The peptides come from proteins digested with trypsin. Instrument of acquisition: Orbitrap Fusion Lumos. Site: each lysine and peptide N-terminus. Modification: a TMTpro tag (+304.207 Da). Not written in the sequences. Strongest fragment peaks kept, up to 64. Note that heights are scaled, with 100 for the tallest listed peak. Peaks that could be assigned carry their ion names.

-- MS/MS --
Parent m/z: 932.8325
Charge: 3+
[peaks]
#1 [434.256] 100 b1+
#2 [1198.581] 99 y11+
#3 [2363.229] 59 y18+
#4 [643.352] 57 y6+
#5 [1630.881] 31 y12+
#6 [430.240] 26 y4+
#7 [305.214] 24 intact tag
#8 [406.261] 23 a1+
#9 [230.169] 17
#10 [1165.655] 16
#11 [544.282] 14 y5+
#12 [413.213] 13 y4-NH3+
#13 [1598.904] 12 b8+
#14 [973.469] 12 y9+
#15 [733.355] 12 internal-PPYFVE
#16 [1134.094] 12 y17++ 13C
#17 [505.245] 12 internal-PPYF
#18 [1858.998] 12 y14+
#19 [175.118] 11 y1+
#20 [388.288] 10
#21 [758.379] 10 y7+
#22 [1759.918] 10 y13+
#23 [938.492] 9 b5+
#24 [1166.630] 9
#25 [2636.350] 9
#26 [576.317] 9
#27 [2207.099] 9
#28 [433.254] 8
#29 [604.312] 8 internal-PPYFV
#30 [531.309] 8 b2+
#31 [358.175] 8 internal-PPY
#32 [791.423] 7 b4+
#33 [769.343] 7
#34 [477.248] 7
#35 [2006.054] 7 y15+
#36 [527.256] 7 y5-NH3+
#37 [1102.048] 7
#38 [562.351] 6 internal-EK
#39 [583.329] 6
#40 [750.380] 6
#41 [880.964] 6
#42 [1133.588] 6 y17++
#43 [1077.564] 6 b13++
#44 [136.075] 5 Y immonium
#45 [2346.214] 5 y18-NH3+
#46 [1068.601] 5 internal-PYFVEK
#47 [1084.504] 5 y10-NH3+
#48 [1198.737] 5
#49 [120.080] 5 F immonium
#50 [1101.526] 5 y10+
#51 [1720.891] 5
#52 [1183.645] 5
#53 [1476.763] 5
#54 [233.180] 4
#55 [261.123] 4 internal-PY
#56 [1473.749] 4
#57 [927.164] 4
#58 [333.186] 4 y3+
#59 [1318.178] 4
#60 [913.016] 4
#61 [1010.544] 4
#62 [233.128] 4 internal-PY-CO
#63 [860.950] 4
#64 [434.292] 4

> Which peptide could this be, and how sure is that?
EPPYFVEKPQSQDVNPGTR [99%]

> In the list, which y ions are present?
y1, y3, y4, y5, y6, y7, y9, y10, y11, y12, y13, y14, y15, y17 and y18.

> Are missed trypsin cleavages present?
No site was missed.

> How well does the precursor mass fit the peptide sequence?
Error in ppm: +0.6 (calculated m/z 932.8319).

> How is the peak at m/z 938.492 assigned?
The ion b5+ accounts for m/z 938.492: the first 5 residues (EPPYF), charge 1+.